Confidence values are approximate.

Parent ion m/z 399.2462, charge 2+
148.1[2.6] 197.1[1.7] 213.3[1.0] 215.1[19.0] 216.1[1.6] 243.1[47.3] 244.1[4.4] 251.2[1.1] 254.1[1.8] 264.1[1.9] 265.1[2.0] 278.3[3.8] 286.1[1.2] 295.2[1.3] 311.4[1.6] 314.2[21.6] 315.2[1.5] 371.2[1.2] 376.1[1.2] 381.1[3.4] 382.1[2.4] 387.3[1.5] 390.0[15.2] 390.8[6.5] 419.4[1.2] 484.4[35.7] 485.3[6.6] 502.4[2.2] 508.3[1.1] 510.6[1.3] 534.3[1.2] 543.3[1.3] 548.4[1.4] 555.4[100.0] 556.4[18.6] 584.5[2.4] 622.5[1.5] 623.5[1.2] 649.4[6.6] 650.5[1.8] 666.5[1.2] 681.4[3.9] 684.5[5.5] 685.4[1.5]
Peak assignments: 484.4 -> y4; 555.4 -> y5; 278.3 -> y5++; 684.5 -> y6; 314.2 -> b3; 215.1 -> a2; 243.1 -> b2 or y4++; 390.0 -> p-H2O++; 485.3 -> y4 isotope; 556.4 -> y5 isotope; 685.4 -> y6 isotope
First choice: LEAPVLR
Confidence in the match: 0.99
Not ruled out: none
Modified residues: none
Elemental formula: C36H64N10O10
Monoisotopic mass: 796.4807 Da
Share of listed intensity explained: 80%
Protein: Pyruvate dehydrogenase E1 component subunit beta (pdhB, P21882)
Location: 285-291
Termini: one end was not made by the enzyme

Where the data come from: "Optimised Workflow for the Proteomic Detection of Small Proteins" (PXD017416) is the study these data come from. This sample is of Bacillus subtilis subsp. subtilis str. 168 origin. Proteins were digested with trypsin. Dissociation method: CID. Expect fragment mass errors of up to 0.5 m/z.